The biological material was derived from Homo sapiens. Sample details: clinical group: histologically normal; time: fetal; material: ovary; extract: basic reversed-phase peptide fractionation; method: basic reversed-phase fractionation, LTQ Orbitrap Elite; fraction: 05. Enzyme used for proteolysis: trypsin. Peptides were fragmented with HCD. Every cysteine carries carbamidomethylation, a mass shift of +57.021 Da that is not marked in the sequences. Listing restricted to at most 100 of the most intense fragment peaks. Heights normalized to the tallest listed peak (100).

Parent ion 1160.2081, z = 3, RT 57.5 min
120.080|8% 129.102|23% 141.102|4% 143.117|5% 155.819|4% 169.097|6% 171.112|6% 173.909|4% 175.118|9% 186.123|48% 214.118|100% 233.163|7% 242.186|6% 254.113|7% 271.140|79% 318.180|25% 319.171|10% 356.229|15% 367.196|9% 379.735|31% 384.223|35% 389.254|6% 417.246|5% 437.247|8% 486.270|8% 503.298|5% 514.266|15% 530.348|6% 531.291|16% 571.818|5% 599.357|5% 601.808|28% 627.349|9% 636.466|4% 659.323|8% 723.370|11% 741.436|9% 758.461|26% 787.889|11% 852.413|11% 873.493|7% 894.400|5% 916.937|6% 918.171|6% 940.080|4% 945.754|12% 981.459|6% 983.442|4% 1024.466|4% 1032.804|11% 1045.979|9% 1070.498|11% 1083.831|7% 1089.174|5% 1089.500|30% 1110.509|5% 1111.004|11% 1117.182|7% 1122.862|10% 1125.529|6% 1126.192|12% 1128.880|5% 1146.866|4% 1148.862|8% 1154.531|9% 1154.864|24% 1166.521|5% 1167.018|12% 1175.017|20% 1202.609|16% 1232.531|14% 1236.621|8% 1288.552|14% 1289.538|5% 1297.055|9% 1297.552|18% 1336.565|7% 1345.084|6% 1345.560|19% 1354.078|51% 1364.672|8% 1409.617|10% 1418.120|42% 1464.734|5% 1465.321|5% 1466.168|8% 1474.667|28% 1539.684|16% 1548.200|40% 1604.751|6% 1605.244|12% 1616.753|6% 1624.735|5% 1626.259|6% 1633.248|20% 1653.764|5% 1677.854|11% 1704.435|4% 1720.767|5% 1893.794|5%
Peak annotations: y1 +R 175.118, y3 +GS 319.171, y7 758.461, y7 2+ 379.735, y8 +D 873.493, y8 2+ 437.247, y11 +EAE 1202.609, y11 2+ 601.808, y12 2+ +D 659.323, y13 2+ +K 723.370, y14 2+ +E 787.889, y15 2+ +E 852.413, y16 2+ +E 916.937, y17 2+ +E 981.459, y18 2+ +E 1045.979, y19 2+ +E 1110.509, y20 2+ +E 1175.017, y21 2+ +D 1232.531, y22 2+ +E 1297.055, y23 2+ +N 1354.078, y24 2+ +K 1418.120, y25 2+ +L 1474.667, y26 2+ +F 1548.200, y27 2+ +I 1604.751, y28 2+ +G 1633.248, y28 3+ 1089.174, b2 +NV 214.118, b3 +G 271.140, b4 +I 384.223, b5 +F 531.291, y7-NH3 741.436, y22-NH3 2+ 1288.552, y23-NH3 2+ 1345.560, y24-NH3 2+ 1409.617, y26-NH3 2+ 1539.684, y28-NH3 2+ 1624.735, b3-NH3 254.113, b4-NH3 367.196, b5-NH3 514.266, b6-NH3 627.349, a2 186.123, a4 356.229, a5 503.298, p-NH3 3+ 1154.531, int GI-CO 143.117, int GI 171.112, int LK 242.186, int GIF 318.180, int FLK 389.254, int VGIF 417.246, immonium F 120.080, y19 2+ isotope 1111.004, p-NH3 3+ isotope 1154.864, y22 2+ isotope 1297.552, y27 2+ isotope 1605.244
Putative peptide: NVGIFLKNEDEEEEEEEKDEAEDLLGRGSR
Estimated confidence: 0.99
Other candidates: none close
Modified residues: none; Elemental formula: C144H228N40O60; Monoisotopic mass: 3477.6019 Da; Mass error: +0.2 ppm; Matched intensity: 75%; Bonds covered: 22 of 29; Protein match: FACT complex subunit SPT16 (SUPT16H, Q9Y5B9); Residues: 427-456; Protein's organism: Homo sapiens; Precursor neutral mass: 3477.602 Da; Order taken from the database: N1-V2, E20-E22, L24-R27, G28-S29